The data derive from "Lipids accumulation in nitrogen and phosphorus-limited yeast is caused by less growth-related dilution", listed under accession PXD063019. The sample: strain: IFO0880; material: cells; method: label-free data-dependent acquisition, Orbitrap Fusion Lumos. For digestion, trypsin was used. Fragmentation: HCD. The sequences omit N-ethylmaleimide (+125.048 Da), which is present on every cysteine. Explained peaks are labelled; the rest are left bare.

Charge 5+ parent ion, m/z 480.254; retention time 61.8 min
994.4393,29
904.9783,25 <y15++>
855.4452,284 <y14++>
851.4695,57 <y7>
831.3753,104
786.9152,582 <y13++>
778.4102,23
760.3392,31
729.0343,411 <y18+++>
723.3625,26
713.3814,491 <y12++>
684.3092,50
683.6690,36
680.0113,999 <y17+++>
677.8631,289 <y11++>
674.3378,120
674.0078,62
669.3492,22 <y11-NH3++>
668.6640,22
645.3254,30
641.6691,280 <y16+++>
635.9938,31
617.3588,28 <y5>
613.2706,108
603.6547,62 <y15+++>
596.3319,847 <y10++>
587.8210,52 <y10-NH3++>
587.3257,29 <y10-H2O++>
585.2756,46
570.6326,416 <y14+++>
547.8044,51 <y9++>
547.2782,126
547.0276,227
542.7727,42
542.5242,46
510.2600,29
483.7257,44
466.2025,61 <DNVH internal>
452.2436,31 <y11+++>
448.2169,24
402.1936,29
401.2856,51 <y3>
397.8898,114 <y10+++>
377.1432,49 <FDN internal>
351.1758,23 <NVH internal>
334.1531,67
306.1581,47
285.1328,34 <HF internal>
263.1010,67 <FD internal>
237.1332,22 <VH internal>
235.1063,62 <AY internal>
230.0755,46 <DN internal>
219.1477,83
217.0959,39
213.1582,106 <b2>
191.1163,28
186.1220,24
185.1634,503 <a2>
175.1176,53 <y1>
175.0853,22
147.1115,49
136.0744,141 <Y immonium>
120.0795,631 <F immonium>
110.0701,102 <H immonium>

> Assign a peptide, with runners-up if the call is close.
LVFDNVHFAYPSRPHSEILR - almost certain

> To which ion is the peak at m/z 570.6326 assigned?
The peak at m/z 570.6326 is y14+++: the last 14 residues (HFAYPSRPHSEILR), charge 3+.

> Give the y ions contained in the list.
y1, y3, y5, y7, y9, y10, y11, y12, y13, y14, y15, y16, y17 and y18.

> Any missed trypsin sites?
Missed sites: 0.

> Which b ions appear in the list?
b2.